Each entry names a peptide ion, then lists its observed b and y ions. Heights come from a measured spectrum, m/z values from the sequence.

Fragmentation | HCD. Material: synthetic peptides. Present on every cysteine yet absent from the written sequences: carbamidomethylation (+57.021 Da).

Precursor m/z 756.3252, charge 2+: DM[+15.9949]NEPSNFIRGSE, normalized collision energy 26
{148.060, 2} [y1+];
{235.092, 2} [y2+];
{263.070, 25} [b2+];
{292.114, 2} [y3+];
{377.113, 18} [b3+];
{448.215, 18} [y4+];
{503.751, 9} [y9++];
{506.155, 34} [b4+];
{561.299, 9} [y5+];
{610.772, 2} [b10++];
{625.294, 1} [y11++];
{682.799, 2} [b12++];
{698.812, 1} [y12++];
{708.367, 8} [y6+];
{822.410, 5} [y7+];
{909.442, 5} [y8+];
{951.351, 2} [b8+];
{1006.495, 100} [y9+];
{1064.435, 2} [b9+];
{1135.538, 6} [y10+];
{1220.536, 1} [b10+];
{1249.581, 10} [y11+]

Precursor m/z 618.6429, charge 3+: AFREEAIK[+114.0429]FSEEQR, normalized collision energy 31
{175.119, 7} [y1+];
{303.178, 11} [y2+];
{352.672, 2} [b6++];
{398.185, 3} [y6++];
{432.220, 9} [y3+];
{504.257, 2} [b4+];
{519.254, 17} [y7++];
{530.283, 10} [b8++];
{561.263, 16} [y4+];
{575.796, 5} [y8++];
{603.817, 2} [b9++];
{633.299, 13} [b5+];
{648.295, 68} [y5+];
{704.336, 41} [b6+];
{795.363, 100} [y6+];
{817.420, 67} [b7+];
{818.408, 21} [y12++];
{1037.501, 17} [y7+];
{1059.558, 7} [b8+]

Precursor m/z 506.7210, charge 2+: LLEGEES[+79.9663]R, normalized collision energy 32
{175.119, 13} [y1+];
{227.175, 100} [b2+];
{342.117, 7} [y2+];
{356.218, 6} [b3+];
{450.179, 2} [y7++];
{471.160, 3} [y3+];
{600.203, 3} [y4+];
{657.224, 48} [y5+];
{786.267, 56} [y6+];
{899.351, 26} [y7+]

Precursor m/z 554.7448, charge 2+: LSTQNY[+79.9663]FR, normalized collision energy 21
{175.119, 4} [y1+];
{201.123, 16} [b2+];
{302.171, 1} [b3+];
{322.187, 11} [y2+];
{404.163, 6} [y5++];
{430.230, 4} [b4+];
{454.687, 100} [y6++];
{498.203, 37} [y7++];
{544.273, 2} [b5+];
{565.217, 12} [y3+];
{679.260, 41} [y4+];
{787.302, 2} [b6+];
{807.319, 8} [y5+];
{908.366, 27} [y6+];
{934.371, 1} [b7+];
{995.398, 19} [y7+]

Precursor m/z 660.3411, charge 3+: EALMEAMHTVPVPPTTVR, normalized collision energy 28
{175.119, 6} [y1+];
{201.087, 14} [b2+];
{287.171, 6} [y5++];
{314.171, 8} [b3+];
{335.698, 100} [y6++];
{433.758, 4} [y8++];
{445.212, 1} [b4+];
{476.283, 3} [y4+];
{507.723, 6} [b9++];
{573.336, 30} [y5+];
{602.346, 1} [y11++];
{605.783, 1} [b11++];
{670.388, 90} [y6+];
{703.385, 3} [y13++];
{767.906, 6} [y14++];
{769.457, 3} [y7+];
{833.426, 15} [y15++];
{866.509, 82} [y8+];
{889.968, 8} [y16++];
{925.487, 1} [y17++];
{965.578, 6} [y9+];
{1014.438, 8} [b9+];
{1066.625, 4} [y10+];
{1113.507, 14} [b10+];
{1309.628, 10} [b12+]

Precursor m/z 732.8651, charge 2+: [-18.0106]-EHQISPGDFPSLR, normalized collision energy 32
{175.119, 7} [y1+];
{249.098, 40} [b2+];
{288.203, 1} [y2+];
{375.235, 1} [y3+];
{377.157, 100} [b3+];
{444.732, 2} [y8++];
{472.288, 10} [y4+];
{488.248, 1} [y9++];
{490.241, 20} [b4+];
{577.273, 13} [b5+];
{619.356, 40} [y5+];
{734.383, 2} [y6+];
{791.405, 4} [y7+];
{846.374, 2} [b8+];
{888.457, 60} [y8+];
{975.489, 54} [y9+];
{1088.573, 19} [y10+];
{1216.632, 5} [y11+]

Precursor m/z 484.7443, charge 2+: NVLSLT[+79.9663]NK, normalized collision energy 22
{214.119, 48} [b2+];
{261.156, 3} [y2+];
{327.203, 12} [b3+];
{378.189, 3} [y6++];
{442.170, 2} [y3+];
{555.254, 3} [y4+];
{642.286, 32} [y5+];
{755.370, 100} [y6+];
{854.438, 1} [y7+]

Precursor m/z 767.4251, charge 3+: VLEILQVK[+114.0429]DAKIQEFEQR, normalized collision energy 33
{175.119, 11} [y1+];
{213.160, 85} [b2+];
{303.178, 31} [y2+];
{342.202, 71} [b3+];
{432.220, 10} [y3+];
{455.286, 18} [b4+];
{539.288, 5} [y8++];
{568.370, 3} [b5+];
{574.807, 11} [y9++];
{579.289, 24} [y4+];
{632.320, 7} [y10++];
{696.429, 4} [b6+];
{708.331, 27} [y5+];
{753.389, 61} [y11++];
{802.923, 63} [y12++];
{836.390, 55} [y6+];
{866.952, 42} [y13++];
{923.495, 100} [y14++];
{949.474, 55} [y7+];
{980.037, 38} [y15++];
{1044.558, 53} [y16++];
{1077.569, 27} [y8+];
{1101.100, 10} [y17++];
{1148.606, 37} [y9+];
{1263.633, 41} [y10+];
{1505.771, 24} [y11+];
{1604.839, 13} [y12+];
{1732.898, 3} [y13+]

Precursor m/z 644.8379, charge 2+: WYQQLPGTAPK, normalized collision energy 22
{244.166, 21} [y2+];
{285.666, 1} [y6++];
{315.203, 10} [y3+];
{350.150, 35} [b2+];
{416.250, 1} [y4+];
{470.267, 33} [y9++];
{473.272, 5} [y5+];
{478.208, 21} [b3+];
{551.798, 11} [y10++];
{570.325, 100} [y6+];
{606.267, 13} [b4+];
{683.409, 29} [y7+];
{719.351, 27} [b5+];
{811.467, 37} [y8+];
{816.404, 1} [b6+];
{939.526, 53} [y9+];
{974.473, 2} [b8+];
{1045.510, 6} [b9+];
{1102.589, 10} [y10+]

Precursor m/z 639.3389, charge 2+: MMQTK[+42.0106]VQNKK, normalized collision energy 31
{147.113, 76} [y1+];
{263.088, 33} [b2+];
{275.208, 11} [y2+];
{389.251, 28} [y3+];
{391.147, 24} [b3+];
{444.269, 8} [y7++];
{492.194, 7} [b4+];
{508.298, 52} [y8++];
{517.309, 35} [y4+];
{573.819, 64} [y9++];
{616.378, 48} [y5+];
{662.300, 9} [b5+];
{761.368, 7} [b6+];
{786.483, 36} [y6+];
{887.531, 100} [y7+];
{1015.589, 58} [y8+];
{1146.630, 13} [y9+]

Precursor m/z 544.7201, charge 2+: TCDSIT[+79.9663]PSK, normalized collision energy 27
{147.113, 6} [y1+];
{262.086, 49} [b2+];
{331.198, 28} [y3+];
{377.113, 14} [b3+];
{464.145, 4} [b4+];
{494.196, 27} [y8++];
{512.212, 9} [y4+];
{625.296, 5} [y5+];
{712.328, 23} [y6+];
{827.355, 100} [y7+];
{987.385, 7} [y8+]

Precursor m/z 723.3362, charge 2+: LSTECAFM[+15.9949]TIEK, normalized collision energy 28
{147.113, 17} [y1+];
{201.123, 22} [b2+];
{276.155, 23} [y2+];
{302.171, 3} [b3+];
{389.239, 9} [y3+];
{431.214, 8} [b4+];
{490.287, 21} [y4+];
{508.233, 26} [y8++];
{572.754, 7} [y9++];
{591.244, 3} [b5+];
{623.278, 20} [y10++];
{637.323, 27} [y5+];
{662.281, 3} [b6+];
{666.794, 6} [y11++];
{784.391, 53} [y6+];
{855.428, 59} [y7+];
{1015.459, 100} [y8+];
{1144.501, 34} [y9+];
{1245.549, 24} [y10+];
{1332.581, 16} [y11+]

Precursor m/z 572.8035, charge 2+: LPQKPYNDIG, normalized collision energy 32
{189.123, 16} [y2+];
{211.144, 16} [b2+];
{339.203, 9} [b3+];
{421.232, 5} [b7++];
{467.298, 20} [b4+];
{478.745, 100} [b8++];
{516.261, 62} [y9++];
{535.287, 4} [b9++];
{678.309, 22} [y6+];
{727.414, 5} [b6+];
{806.404, 18} [y7+];
{841.457, 11} [b7+];
{934.463, 11} [y8+];
{956.484, 69} [b8+];
{1031.516, 13} [y9+]